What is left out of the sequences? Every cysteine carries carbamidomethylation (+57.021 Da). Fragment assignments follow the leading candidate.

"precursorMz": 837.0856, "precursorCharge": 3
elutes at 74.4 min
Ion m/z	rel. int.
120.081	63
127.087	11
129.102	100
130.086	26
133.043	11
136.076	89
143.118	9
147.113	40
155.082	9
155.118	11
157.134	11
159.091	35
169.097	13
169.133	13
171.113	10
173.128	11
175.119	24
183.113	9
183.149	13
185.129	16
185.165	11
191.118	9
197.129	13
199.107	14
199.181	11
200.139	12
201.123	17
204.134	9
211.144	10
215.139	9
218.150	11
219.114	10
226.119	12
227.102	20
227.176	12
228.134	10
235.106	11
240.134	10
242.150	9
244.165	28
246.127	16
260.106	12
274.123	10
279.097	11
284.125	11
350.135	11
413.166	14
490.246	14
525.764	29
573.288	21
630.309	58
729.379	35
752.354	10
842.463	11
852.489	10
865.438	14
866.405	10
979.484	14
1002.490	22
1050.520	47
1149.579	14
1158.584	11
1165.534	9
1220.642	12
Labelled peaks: y1 = 147.113 | y2 = 218.150 | y5 = 573.288 | y6 = 630.309 | y7 = 729.379 | y8 = 842.463 | y9 = 1002.490 | y11 = 1158.584 | b2 = 185.129 | b7 = 752.354 | b8 = 865.438 | b9 = 979.484 | b9 2+ = 490.246 | b10 = 1050.520 | b10 2+ = 525.764 | b11 = 1149.579 | y1-H2O = 129.102 | y1-NH3 = 130.086 | y2-H2O = 200.139 | y2-NH3 = 201.123 | a2 = 157.134 | int(AVA) = 242.150 | int(AMG) = 260.106 | int(GPE) = 284.125 | int(GPEE) = 413.166 | Imm-C(cam) = 133.043
Interpretation: LAVEHSDINAVAMGVCIVGPEEAK - near certain
Modifications: only the fixed ones | Chemical formula: C107H177N29O36S2 | Precursor mass error: -0.1 ppm | Intensity explained: 49% | Backbone bonds with an ion: 14 of 23 | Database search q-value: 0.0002 | Source protein: Ribose 5-phosphate isomerase B (rpiB, Q73QU1) | Species: Treponema denticola | Measured neutral mass: 2508.235 Da | Residues the ladder does not order: L1-A2, V3-D7, A12-M13, G14-V15, P20-E22

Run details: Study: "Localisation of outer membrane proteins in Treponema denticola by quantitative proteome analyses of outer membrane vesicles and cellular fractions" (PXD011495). The sample is from Treponema denticola ATCC 35405. Conditions of this sample: strain: ATCC 35405. The peptides result from digestion with trypsin. Data acquired on Q Exactive.